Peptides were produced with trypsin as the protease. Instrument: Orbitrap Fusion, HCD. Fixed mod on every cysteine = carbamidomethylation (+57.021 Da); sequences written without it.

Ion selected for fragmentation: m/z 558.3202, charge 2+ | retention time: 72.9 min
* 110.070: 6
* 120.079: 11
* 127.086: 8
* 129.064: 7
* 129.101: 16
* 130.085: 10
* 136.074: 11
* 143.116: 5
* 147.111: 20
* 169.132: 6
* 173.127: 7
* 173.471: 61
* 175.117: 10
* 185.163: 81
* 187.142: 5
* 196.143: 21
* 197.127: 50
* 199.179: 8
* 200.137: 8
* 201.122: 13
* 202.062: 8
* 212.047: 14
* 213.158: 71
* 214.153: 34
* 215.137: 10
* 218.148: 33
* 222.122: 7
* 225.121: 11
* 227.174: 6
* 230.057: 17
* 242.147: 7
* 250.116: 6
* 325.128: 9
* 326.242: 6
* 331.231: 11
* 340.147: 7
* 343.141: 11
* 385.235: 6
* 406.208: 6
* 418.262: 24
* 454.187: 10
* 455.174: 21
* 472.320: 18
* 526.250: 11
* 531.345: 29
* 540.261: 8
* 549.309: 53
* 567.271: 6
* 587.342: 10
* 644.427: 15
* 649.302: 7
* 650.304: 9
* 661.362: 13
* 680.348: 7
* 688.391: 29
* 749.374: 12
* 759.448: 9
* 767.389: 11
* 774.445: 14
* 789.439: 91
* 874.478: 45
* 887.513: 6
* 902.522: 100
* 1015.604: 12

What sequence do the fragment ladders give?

Precursor at m/z 558.3202 and 2+, hence neutral mass 1114.626 Da.

y series | from C-terminus | start H2O + H+ (19.018):
y1 147.111: +128.093 = K
y2 218.148: +71.037 = A
y3 331.231: +113.083 = L/I
y4 418.262: +87.031 = S
y5 531.345: +113.083 = L/I
y6 644.427: +113.082 = L/I
y7 759.448: +115.021 = D
y8 874.478: +115.030 = D
Step from the final y ion to the whole peptide (MH+): 241.16 = possibly L/I + Q (order not shown)

So far the sequence reads (241.16 Da)DDLLSLAK, with masses in place of the unread parts. L is written for L/I.

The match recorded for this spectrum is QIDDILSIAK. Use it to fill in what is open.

241.16 = QI (calculated 241.143)
Peptide mass: 1114.623 Da (calculated).

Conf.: confident
Annotation: 147.111 [y1], 218.148 [y2], 331.231 [y3], 418.262 [y4], 531.345 [y5], 644.427 [y6], 759.448 [y7], 874.478 [y8], 242.147 [b2], 129.101 [y1-18], 130.085 [y1-17], 200.137 [y2-18], 201.122 [y2-17], 225.121 [b2-17], 340.147 [b3-17], 454.187 [b4-18], 455.174 [b4-17], 567.271 [b5-18], 680.348 [b6-18], 767.389 [b7-18], 214.153 [a2], 549.309 [precursor-18^2]